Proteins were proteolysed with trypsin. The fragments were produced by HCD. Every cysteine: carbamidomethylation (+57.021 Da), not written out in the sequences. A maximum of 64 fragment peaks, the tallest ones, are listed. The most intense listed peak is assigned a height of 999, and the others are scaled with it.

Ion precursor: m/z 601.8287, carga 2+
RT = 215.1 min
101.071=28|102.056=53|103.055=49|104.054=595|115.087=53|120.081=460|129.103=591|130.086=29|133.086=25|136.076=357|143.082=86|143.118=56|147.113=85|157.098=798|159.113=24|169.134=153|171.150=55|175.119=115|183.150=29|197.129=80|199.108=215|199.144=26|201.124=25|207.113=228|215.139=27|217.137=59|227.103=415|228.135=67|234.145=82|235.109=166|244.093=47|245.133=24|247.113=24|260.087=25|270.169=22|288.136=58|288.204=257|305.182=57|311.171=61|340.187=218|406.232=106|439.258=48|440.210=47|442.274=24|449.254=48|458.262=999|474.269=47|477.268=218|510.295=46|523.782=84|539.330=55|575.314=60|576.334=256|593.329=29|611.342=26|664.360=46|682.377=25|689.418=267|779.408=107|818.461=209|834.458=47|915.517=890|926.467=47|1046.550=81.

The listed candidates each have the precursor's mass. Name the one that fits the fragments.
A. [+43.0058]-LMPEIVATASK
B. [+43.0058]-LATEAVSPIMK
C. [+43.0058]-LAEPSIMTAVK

Selected: A, [+43.0058]-LMPEIVATASK.

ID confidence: 99%
Fragment ions: y(1) (147.11), y(2) (234.15), y(3) (305.18), y(4) (406.23), y(5) (477.27), y(6) (576.33), y(7) (689.42), y(8) (818.46), y(9) (915.52), y(9)^2 (458.26), y(10) (1046.55), y(10)^2 (523.78), b(1) (157.10), b(2) (288.14), y(1)-NH3 (130.09), y(9)-H2O^2 (449.25), b(7)-H2O (779.41), a(1) (129.10), internal-PE-CO (199.11), internal-PE (227.10), internal-PEI (340.19), internal-PEIV (439.26), internal-PEIVA (510.30), internal-PEIVAT (611.34), immonium E (102.06), immonium M (104.05)